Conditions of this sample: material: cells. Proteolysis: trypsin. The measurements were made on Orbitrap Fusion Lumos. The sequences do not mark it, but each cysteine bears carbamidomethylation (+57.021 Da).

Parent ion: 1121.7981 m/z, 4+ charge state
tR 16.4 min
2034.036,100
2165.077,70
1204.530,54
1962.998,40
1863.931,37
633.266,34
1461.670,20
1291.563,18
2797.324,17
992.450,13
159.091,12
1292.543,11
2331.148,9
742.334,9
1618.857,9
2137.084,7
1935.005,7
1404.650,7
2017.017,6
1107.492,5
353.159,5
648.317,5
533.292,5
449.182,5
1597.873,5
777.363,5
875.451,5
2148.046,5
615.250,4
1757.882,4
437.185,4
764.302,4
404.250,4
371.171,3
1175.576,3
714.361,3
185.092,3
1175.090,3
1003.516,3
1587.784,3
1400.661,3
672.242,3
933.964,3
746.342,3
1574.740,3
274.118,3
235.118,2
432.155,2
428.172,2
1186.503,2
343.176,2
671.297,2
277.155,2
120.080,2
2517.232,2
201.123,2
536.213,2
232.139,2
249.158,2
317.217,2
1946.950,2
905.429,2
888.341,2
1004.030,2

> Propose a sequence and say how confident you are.
YICPHAPVRPVTLNMNVAMPSWFDIIGLSPDSQEDESGIK (0.99)

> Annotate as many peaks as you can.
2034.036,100 [b18+]
2165.077,70 [b19+]
1204.530,54 [y11+]
1962.998,40 [b17+]
1863.931,37 [b16+]
633.266,34 [PSWFD internal]
1461.670,20 [y14+]
1291.563,18 [y12+]
2797.324,17 [b24+]
992.450,13 [y9+]
159.091,12 [imm(W)]
1292.543,11 [?]
2331.148,9 [b21-H2O+]
742.334,9 [b6+]
1618.857,9 [b14+]
2137.084,7 [a19+]
1935.005,7 [a17+]
1404.650,7 [y13+]
2017.017,6 [b18-NH3+]
1107.492,5 [y10+]
353.159,5 [?]
648.317,5 [y6+]
533.292,5 [y5+]
449.182,5 [WFD internal]
1597.873,5 [?]
777.363,5 [y7+]
875.451,5 [b15++]
2148.046,5 [b19-NH3+]
615.250,4 [?]
1757.882,4 [?]
437.185,4 [b3+]
764.302,4 [?]
404.250,4 [y4+]
371.171,3 [ICP internal]
1175.576,3 [?]
714.361,3 [?]
185.092,3 [PS internal]
1175.090,3 [b21++]
1003.516,3 [?]
1587.784,3 [?]
1400.661,3 [?]
672.242,3 [PDSQED internal]
933.964,3 [?]
746.342,3 [?]
1574.740,3 [y15+]
274.118,3 [SW internal]
235.118,2 [PH internal]
432.155,2 [?]
428.172,2 [?]
1186.503,2 [?]
343.176,2 [?]
671.297,2 [b5+]
277.155,2 [b2+]
120.080,2 [imm(F)]
2517.232,2 [b22-H2O+]
201.123,2 [VT internal]
536.213,2 [SWFD internal]
232.139,2 [?]
249.158,2 [a2+]
317.217,2 [y3+]
1946.950,2 [?]
905.429,2 [y8+]
888.341,2 [?]
1004.030,2 [?]

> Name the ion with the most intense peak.
m/z 2034.036 is labelled b18+, which refers to the first 18 residues (YICPHAPVRPVTLNMNVA), charge 1+.

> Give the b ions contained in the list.
b2, b3, b5, b6, b14, b15, b16, b17, b18, b19, b21 and b24.

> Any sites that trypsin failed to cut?
The peptide contains none.